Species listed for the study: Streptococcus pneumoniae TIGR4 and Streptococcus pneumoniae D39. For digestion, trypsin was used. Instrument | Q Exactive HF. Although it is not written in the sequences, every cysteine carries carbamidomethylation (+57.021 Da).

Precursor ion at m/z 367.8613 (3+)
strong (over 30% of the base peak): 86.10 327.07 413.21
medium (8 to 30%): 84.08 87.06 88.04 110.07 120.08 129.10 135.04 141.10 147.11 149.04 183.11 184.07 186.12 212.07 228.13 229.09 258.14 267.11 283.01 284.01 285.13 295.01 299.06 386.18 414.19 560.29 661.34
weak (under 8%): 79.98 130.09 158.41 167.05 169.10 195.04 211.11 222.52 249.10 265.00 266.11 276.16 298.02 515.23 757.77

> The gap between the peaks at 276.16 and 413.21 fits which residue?
For a gap of 137.05, the match is histidine (H), with residue mass 137.06.

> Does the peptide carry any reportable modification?
No modification to report.

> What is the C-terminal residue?
K, that is, lysine.

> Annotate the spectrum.
147.11,y1+
276.16,y2+
413.21,y3+
560.29,y4+
661.34,y5+
228.13,b2+
129.10,y1-H2O+
130.09,y1-NH3+
258.14,y2-H2O+
211.11,b2-NH3+
229.09,internal NN
267.11,internal HE
386.18,internal TFH
515.23,internal TFHE
84.08,Imm-K-NH3
86.10,Imm-L/I
87.06,Imm-N
110.07,Imm-H
120.08,Imm-F

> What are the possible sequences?
LNNVTFHEK
Confidence in the match: confident
Also possible: none close

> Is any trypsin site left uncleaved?
Zero missed sites.

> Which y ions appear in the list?
y1, y2, y3, y4 and y5.